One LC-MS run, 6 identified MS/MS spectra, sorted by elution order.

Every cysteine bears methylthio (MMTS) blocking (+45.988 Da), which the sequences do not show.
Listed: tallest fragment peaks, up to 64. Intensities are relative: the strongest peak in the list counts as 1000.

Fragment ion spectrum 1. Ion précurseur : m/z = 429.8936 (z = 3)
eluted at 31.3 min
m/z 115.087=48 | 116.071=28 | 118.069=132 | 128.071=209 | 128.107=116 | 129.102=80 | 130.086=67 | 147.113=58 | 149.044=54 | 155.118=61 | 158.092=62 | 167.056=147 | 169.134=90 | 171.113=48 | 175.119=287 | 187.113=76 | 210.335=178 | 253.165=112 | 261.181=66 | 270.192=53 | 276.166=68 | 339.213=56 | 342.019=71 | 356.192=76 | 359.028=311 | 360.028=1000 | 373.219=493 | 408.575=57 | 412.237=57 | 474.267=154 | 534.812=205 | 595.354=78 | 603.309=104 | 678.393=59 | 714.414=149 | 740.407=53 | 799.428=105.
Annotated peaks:
* 158.092 = y1-NH3
* 175.119 = y1
* 187.113 = y3 2+
* 276.166 = y2
* 356.192 = y3-NH3
* 373.219 = y3
* 474.267 = y4
* 603.309 = y5
Matches:
1) SPKSREETPTR: secure, 99%
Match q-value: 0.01; From protein: Nematode cuticle collagen N-terminal domain-containing protein (col-64, O02271)

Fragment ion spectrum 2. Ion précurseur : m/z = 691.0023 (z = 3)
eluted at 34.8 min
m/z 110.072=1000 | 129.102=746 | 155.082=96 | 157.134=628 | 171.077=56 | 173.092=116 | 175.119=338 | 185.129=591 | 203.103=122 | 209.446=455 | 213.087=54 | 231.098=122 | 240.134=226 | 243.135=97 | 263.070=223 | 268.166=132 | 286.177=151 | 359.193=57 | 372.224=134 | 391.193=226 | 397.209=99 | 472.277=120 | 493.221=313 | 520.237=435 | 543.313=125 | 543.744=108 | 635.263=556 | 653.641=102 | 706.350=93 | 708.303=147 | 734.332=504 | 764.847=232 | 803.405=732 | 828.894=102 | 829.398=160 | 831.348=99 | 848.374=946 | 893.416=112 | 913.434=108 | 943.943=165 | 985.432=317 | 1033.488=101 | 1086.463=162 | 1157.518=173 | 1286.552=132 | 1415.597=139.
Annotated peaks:
* 110.072 = immonium H
* 155.082 = internal AT-H2O
* 157.134 = a2
* 173.092 = internal AT
* 175.119 = y1
* 185.129 = b2
* 203.103 = internal TE-CO
* 213.087 = internal TE-H2O
* 231.098 = internal TE
* 243.135 = internal LE
* 268.166 = b3-H2O
* 286.177 = b3
* 359.193 = internal TEK
* 391.193 = y3
* 397.209 = b4-H2O
* 472.277 = internal TEKL
* 493.221 = y8 2+
* 520.237 = y4
* 543.313 = b5
* 543.744 = y9 2+
* 635.263 = y5
* 708.303 = y12 2+
* 734.332 = y6
* 764.847 = y13 2+
* 828.894 = y14 2+
* 829.398 = y14 2+ isotope
* 831.348 = y7-NH3
* 848.374 = y7
* 893.416 = y15 2+
* 943.943 = y16 2+
* 985.432 = y8
* 1157.518 = y10
* 1286.552 = y11
* 1415.597 = y12
Matches:
1) IATEKLEEATHNVDESER: secure, 99%
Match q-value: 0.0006; From protein: Tropomyosin isoforms a/b/d/f (lev-11, Q22866)

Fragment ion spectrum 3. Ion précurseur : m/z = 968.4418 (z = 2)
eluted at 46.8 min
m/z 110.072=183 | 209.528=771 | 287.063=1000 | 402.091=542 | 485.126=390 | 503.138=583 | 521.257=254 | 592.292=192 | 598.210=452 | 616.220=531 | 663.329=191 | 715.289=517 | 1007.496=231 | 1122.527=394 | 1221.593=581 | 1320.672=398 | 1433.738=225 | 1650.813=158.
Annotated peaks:
* 110.072 = immonium H
* 287.063 = b2
* 402.091 = b3
* 485.126 = b4-H2O
* 503.138 = b4
* 521.257 = y5
* 592.292 = y6
* 598.210 = b5-H2O
* 616.220 = b5
* 663.329 = y7
* 715.289 = b6
* 1007.496 = y11
* 1122.527 = y12
* 1221.593 = y13
* 1320.672 = y14
* 1433.738 = y15
Matches:
1) CHDTLVVDTATAAATSGEK: secure, 99%
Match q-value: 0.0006; From protein: Ubiquitin-like protein 1-ribosomal protein eS31 fusion protein (rps-27A, P37165)

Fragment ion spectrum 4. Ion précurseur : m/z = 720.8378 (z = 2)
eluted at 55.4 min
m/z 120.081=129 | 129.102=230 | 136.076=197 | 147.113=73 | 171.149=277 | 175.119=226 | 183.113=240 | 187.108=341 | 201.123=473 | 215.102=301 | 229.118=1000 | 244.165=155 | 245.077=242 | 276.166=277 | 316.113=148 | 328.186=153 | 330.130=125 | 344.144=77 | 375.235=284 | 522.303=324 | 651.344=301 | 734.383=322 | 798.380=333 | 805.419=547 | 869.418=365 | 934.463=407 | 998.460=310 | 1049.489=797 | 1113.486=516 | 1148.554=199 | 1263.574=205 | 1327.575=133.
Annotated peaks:
* 120.081 = immonium F
* 175.119 = y1
* 187.108 = internal DV-CO
* 201.123 = a2
* 215.102 = internal DV
* 229.118 = b2
* 245.077 = internal DE
* 276.166 = y2
* 316.113 = internal DEA
* 328.186 = b3
* 330.130 = internal DVD
* 344.144 = internal VDE
* 375.235 = y3
* 522.303 = y4
* 651.344 = y5
* 734.383 = y6-CH4SO
* 798.380 = y6
* 805.419 = y7-CH4SO
* 869.418 = y7
* 934.463 = y8-CH4SO
* 998.460 = y8
* 1049.489 = y9-CH4SO
* 1113.486 = y9
* 1148.554 = y10-CH4SO
* 1327.575 = y11
Matches:
1) LDVDEAM[Oxidation]EFVTR: secure, 99%
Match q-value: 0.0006; From protein: Alcohol dehydrogenase 1 (adh-1, Q17334)

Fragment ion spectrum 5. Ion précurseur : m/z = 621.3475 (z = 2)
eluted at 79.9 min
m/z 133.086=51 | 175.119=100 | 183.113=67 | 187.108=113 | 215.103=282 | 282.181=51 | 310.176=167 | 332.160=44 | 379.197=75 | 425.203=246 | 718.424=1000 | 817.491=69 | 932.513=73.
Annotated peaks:
* 175.119 = y1
* 183.113 = a2
* 187.108 = internal VD-CO
* 215.103 = internal VD
* 282.181 = a3
* 310.176 = b3
* 332.160 = internal PSF
* 425.203 = b4
* 718.424 = y6
* 817.491 = y7
* 932.513 = y8
Matches:
1) [Gln->pyro-Glu]-QVVDVPSFIVR: probable, 90%
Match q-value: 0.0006; From protein: Small ribosomal subunit protein uS4 (rps-9, Q20228)

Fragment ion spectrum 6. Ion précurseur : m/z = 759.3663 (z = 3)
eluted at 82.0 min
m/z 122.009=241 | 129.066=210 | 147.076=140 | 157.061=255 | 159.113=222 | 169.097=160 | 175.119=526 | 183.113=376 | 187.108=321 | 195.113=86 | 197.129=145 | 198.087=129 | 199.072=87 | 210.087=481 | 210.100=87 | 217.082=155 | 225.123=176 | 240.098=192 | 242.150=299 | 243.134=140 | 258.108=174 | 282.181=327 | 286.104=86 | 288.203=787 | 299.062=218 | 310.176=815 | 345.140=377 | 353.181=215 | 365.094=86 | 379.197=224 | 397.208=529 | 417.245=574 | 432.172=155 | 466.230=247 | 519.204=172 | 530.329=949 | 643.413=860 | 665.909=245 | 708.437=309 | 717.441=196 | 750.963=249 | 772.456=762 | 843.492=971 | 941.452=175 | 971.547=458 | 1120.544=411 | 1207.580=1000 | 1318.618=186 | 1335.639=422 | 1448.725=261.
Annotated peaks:
* 159.113 = internal VS-CO
* 169.097 = internal VS-H2O
* 175.119 = y1
* 183.113 = a2
* 187.108 = internal VS
* 199.072 = internal SE-H2O
* 217.082 = internal SE
* 225.123 = internal EI-H2O
* 240.098 = internal EQ-H2O
* 242.150 = internal QL
* 243.134 = internal EI
* 258.108 = internal EQ
* 282.181 = a3
* 288.203 = y2
* 310.176 = b3
* 345.140 = internal SEQ
* 365.094 = internal QSC
* 379.197 = b4-H2O
* 397.208 = b4
* 417.245 = y3
* 432.172 = internal SSEQ
* 466.230 = b5-H2O
* 530.329 = y4
* 643.413 = y5
* 772.456 = y6
* 843.492 = y7
* 941.452 = b9
* 971.547 = y8
* 1120.544 = y9
* 1207.580 = y10
* 1318.618 = y11-NH3
* 1335.639 = y11
* 1448.725 = y12
Matches:
1) [Gln->pyro-Glu]-QVVSSSEQLQSCQAEIIELR: secure, 99%
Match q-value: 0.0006

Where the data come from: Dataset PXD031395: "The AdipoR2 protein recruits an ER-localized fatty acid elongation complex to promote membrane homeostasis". Species in the dataset: Caenorhabditis elegans and Homo sapiens. Cleavage enzyme: trypsin. Fragmentation: HCD.